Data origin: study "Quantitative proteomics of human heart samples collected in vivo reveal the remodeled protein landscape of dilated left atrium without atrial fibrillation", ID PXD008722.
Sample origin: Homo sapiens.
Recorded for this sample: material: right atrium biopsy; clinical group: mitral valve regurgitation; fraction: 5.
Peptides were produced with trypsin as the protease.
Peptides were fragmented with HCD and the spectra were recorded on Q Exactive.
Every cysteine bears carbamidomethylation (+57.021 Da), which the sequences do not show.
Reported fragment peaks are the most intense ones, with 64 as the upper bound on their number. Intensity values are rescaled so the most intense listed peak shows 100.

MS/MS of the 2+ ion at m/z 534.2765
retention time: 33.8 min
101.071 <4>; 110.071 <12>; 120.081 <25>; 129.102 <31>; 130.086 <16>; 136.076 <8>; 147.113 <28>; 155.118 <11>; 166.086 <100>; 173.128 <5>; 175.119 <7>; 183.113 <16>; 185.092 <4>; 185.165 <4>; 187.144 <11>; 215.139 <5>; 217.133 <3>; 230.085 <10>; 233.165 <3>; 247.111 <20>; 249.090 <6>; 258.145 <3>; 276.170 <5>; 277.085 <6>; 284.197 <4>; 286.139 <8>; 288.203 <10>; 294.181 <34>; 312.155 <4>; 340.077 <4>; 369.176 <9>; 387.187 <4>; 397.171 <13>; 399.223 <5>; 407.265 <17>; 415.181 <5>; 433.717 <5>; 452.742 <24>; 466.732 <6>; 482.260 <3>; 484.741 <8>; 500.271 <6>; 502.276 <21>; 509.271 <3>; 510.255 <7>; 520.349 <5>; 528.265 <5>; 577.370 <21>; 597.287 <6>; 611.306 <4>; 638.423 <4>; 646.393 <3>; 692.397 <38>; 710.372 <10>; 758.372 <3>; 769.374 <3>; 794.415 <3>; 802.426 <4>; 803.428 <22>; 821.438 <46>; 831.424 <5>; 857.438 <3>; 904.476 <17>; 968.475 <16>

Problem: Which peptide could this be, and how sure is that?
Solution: VM[Oxidation]EN[Deamidated]GLLFK (99%)

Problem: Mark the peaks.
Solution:
imm F	120.081
y1-H2O	129.102
y1-NH3	130.086
y1	147.113
b2-CH4SO	183.113
b2	247.111
y2-H2O	276.170
int. GLL	284.197
int. N[Deamidated]GL	286.139
y2	294.181
b3-CH4SO	312.155
int. N[Deamidated]GLL	399.223
y3	407.265
int. EN[Deamidated]GL	415.181
y8-CH4SO 2+	452.742
y8 2+	484.741
p-CH4SO 2+	502.276
y4	520.349
y5	577.370
b6-CH4SO	597.287
y6	692.397
b7-CH4SO	710.372
y7-H2O	803.428
y7	821.438
b8-CH4SO	857.438
y8-CH4SO	904.476
y8	968.475

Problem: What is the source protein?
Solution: Glycerol-3-phosphate dehydrogenase 1-like protein (GPD1L, Q8N335), residues 172 to 180.